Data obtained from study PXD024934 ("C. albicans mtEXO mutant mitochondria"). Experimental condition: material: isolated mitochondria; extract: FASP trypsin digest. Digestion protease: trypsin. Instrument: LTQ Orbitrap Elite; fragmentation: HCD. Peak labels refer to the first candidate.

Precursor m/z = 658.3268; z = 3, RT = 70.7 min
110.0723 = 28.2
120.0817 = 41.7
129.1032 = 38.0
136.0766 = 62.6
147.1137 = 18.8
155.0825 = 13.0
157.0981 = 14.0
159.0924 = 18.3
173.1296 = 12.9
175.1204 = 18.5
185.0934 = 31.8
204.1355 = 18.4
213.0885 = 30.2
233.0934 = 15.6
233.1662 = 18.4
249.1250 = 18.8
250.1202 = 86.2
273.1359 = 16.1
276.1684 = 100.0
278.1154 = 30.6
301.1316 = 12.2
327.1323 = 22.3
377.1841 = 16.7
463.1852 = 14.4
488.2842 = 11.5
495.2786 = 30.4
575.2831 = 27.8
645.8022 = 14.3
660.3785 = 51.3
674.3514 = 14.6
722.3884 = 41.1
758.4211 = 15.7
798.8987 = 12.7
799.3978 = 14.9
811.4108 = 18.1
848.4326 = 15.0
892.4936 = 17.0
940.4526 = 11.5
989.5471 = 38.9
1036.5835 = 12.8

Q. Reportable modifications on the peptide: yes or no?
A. No.

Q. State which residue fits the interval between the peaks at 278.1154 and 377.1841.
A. Peak-to-peak difference 99.0687; matches valine (V), residue mass 99.0684.

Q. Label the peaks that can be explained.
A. y1+ = 175.1204, y2+ = 276.1684, y5+ = 575.2831, y6+ = 674.3514, y7+ = 811.4108, y8+ = 940.4526, y13++ = 798.8987, y14++ = 848.4326, b2+ = 278.1154, b3+ = 377.1841, a2+ = 250.1202, internal SP-CO = 157.0981, internal SP = 185.0934, internal PD = 213.0885, internal NW-CO = 273.1359, internal NW = 301.1316, imm(H) = 110.0723, imm(Y) = 136.0766, imm(W) = 159.0924, y13++ isotope = 799.3978

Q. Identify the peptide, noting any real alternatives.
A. NYVNWLDKEHVSPDTR, 99%

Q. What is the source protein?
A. Ubiquinone biosynthesis protein COQ4, mitochondrial (COQ4, Q5AI44), residues 168 to 183.

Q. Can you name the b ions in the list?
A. b2 and b3.